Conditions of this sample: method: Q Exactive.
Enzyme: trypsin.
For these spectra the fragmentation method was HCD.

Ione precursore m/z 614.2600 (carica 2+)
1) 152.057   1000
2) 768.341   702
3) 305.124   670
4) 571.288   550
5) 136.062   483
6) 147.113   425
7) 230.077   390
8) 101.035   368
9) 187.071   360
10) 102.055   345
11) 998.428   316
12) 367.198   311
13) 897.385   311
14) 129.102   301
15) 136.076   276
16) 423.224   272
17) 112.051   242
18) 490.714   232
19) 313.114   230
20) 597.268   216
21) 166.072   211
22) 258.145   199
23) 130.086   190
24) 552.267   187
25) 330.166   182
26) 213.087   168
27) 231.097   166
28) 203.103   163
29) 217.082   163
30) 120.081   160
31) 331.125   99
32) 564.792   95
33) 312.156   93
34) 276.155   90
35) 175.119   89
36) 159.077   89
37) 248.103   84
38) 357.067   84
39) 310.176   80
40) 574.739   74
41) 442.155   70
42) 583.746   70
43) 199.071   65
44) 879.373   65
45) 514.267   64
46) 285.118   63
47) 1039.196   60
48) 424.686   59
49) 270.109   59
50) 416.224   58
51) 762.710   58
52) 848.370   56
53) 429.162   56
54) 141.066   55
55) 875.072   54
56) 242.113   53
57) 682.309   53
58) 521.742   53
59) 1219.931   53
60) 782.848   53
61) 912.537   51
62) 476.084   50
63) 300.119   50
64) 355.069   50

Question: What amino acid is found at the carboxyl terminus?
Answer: K = lysine.

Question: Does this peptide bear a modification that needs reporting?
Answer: Yes, the peptide has carbamylation on the N-terminus.

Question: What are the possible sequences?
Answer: (+43.01)-GETESEEFEK
Certainty: 90%

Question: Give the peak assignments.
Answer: y1 = 147.11, y2 = 276.16, y3 = 423.22, y4 = 552.27, y6 = 768.34, y7 = 897.39, y8 = 998.43, b1 = 101.04, b2 = 230.08, b3 = 331.13, y1-H2O = 129.10, y1-NH3 = 130.09, y2-H2O = 258.15, y7-H2O = 879.37, y8-H2O^2+ = 490.71, b3-H2O = 313.11, b4-H2O = 442.16, imm E = 102.06, imm F = 120.08